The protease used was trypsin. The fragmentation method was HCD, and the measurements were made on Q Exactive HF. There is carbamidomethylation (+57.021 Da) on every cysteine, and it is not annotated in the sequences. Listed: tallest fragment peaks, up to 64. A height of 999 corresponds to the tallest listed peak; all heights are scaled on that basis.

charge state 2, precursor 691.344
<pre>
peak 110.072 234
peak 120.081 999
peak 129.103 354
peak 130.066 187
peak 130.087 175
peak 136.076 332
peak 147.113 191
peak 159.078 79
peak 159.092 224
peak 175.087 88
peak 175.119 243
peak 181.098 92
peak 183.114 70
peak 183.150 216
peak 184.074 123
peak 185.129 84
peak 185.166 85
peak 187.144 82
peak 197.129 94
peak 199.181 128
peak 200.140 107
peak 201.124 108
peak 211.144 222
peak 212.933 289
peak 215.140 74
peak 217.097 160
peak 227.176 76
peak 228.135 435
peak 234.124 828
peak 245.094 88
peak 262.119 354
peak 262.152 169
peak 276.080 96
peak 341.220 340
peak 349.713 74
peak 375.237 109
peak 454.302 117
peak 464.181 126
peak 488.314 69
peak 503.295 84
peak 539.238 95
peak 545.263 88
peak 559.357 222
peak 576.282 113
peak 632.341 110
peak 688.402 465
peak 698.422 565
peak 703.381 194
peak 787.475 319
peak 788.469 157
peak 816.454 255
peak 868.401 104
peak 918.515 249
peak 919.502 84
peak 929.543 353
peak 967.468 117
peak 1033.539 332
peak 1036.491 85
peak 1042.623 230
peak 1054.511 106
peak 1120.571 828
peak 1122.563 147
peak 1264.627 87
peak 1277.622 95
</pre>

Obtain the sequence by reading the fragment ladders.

The 2+ precursor ion, m/z 691.344, has neutral mass 1380.673 Da.

Stepping through the y ions from the C-terminus, beginning from water plus a proton (19.018):
y1 175.119: +156.101 = R
y2 262.152: +87.033 = S
y3 375.237: +113.085 = L/I
y4 488.314: +113.077 = L/I
y5 559.357: +71.043 = A
y6 688.402: +129.045 = E
y7 787.475: +99.073 = V
y8 918.515: +131.040 = M
y9 1033.539: +115.024 = D
y10 1120.571: +87.032 = S
MH+ exceeds the last y ion by 261.11, corresponding to perhaps F + N (order unknown)

b-ion series, N-terminus onward, starting at 1.007 (a proton):
b2 262.119: +261.112 = perhaps F + N (order unknown)
b4 464.181: +202.062 = perhaps A + M, or D + S (order unknown)

Putting the steps together: (261.112 Da)SDMVEALLSR. This is not a full sequence. Each L may be isoleucine.

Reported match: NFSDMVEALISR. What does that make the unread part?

Gap 261.112 -> NF (261.111)
Calculated mass 1380.671 Da; observed 1380.673 Da.

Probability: 99%
Ions assigned: 120.081 imm(F) | 175.119 y1 | 183.114 int IS-H2O | 185.129 int AL | 199.181 int LI-CO | 201.124 int IS | 227.176 int LI | 234.124 a2 | 245.094 b2-NH3 | 262.119 b2 | 262.152 y2 | 375.237 y3 | 464.181 b4 | 488.314 y4 | 559.357 y5 | 688.402 y6 | 787.475 y7 | 918.515 y8 | 1033.539 y9 | 1120.571 y10